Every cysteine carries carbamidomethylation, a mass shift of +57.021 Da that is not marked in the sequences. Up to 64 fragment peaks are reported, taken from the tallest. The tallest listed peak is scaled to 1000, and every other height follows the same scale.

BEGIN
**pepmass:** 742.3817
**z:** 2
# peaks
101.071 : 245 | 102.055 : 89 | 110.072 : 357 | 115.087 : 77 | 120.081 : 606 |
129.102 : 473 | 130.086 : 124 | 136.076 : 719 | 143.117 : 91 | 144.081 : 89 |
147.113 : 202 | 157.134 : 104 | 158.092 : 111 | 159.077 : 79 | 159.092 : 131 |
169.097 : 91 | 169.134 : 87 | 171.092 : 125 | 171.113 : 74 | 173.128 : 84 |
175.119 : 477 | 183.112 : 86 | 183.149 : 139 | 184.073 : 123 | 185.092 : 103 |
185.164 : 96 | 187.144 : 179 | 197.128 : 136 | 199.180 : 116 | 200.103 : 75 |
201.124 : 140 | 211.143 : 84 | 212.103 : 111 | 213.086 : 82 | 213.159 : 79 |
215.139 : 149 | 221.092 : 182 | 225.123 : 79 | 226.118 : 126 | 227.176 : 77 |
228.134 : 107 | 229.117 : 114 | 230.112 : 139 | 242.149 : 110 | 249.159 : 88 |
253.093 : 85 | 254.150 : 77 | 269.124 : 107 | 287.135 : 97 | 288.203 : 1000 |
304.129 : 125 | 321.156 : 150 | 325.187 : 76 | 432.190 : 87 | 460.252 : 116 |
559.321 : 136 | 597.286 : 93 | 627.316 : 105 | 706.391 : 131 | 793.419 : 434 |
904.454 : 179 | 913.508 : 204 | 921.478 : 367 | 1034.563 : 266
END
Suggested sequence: YGTQLQSFVGDLR - 99%
Formula: C66H102N18O21
Mass error: +1.5 ppm
Matched intensity: 55%
Cleavages seen: 9 of 12
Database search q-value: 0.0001
Protein match: glutaminase (pdx-2, Q1K8F5)
Position in protein: 135-147
Order not shown by the fragments: Y1-G2, T3-Q4, G10-D11
Assigned peaks: 101.071 immonium Q, 120.081 immonium F, 136.076 immonium Y, 158.092 y1-NH3, 159.077 internal-GT, 175.119 y1, 201.124 internal-DL-CO, 212.103 internal-TQ-H2O, 221.092 b2, 229.117 internal-DL, 230.112 internal-TQ, 242.149 internal-QL, 269.124 internal-GTQ-H2O, 287.135 internal-GTQ, 288.203 y2, 304.129 b3-H2O, 432.190 b4-H2O, 460.252 y4, 559.321 y5, 706.391 y6, 793.419 y7, 904.454 y8-NH3, 921.478 y8, 1034.563 y9

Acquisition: The sample comes from Neurospora crassa. Sample details: strain: FGSC 2489; genotype: wild type; medium: Vogel's salts, pre-grown on 2% sucrose; treatment: glucomannodextrins; dose: 2 mM; time: 2 minute. The proteins had been digested by trypsin. Instrument for these spectra: Q Exactive.